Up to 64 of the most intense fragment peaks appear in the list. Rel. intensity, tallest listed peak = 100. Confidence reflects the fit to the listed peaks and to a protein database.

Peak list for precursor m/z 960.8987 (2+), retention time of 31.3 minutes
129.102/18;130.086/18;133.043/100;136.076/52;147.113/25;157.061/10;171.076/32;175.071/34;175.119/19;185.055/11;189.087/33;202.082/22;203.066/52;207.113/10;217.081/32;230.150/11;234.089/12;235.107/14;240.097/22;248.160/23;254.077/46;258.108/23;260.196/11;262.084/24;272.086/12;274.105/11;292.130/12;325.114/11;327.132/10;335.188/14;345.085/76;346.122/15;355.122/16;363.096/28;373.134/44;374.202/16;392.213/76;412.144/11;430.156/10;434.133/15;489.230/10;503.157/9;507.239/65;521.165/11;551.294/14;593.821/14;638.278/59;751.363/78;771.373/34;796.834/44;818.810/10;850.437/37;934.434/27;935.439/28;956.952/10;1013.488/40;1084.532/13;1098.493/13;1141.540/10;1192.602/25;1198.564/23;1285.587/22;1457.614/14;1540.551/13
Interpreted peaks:
y1-18: 129.102
y1-17: 130.086
imm. C(cam): 133.043
imm. Y: 136.076
y1: 147.113
int. ST-18: 171.076
a2: 175.071
b2-18: 185.055
int. ST: 189.087
int. SGG: 202.082
b2: 203.066
int. AY-28: 207.113
y2-18: 230.150
int. C[+57.0215]T-28: 234.089
int. AY: 235.107
y2: 248.160
int. C[+57.0215]T: 262.084
int. TGD: 274.105
int. GAY: 292.130
y3: 335.188
b3-18: 345.085
b3: 363.096
y4-18: 374.202
y4: 392.213
int. C[+57.0215]TGD: 434.133
y5-18: 489.230
b5-18: 503.157
y5: 507.239
b5: 521.165
y6: 638.278
y7: 751.363
y8: 850.437
y9: 1013.488
y10: 1084.532
y11: 1141.540
y12: 1198.564
ID: DSC[+57.0215]TGDSGGAYVLMDGSTK, probability 99%
Modifications: carbamidomethylation on C3; Formula: C76H121N21O33S2; Explained intensity: 66%; Backbone bonds with an ion: 15 of 18; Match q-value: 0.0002; Source protein: complement subcomponent C1r (c1r, A0ABM3DC40); Location: 648-666; Protein's organism: Salmo salar; Measured neutral mass: 1919.783 Da

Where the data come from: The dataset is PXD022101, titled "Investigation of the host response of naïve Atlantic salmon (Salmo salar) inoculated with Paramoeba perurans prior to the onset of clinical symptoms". Sample from Salmo salar. Recorded for this sample: material: blood serum. Digestion protease: trypsin. The peptide ions were fragmented by HCD; the mass spectrometer was Q Exactive.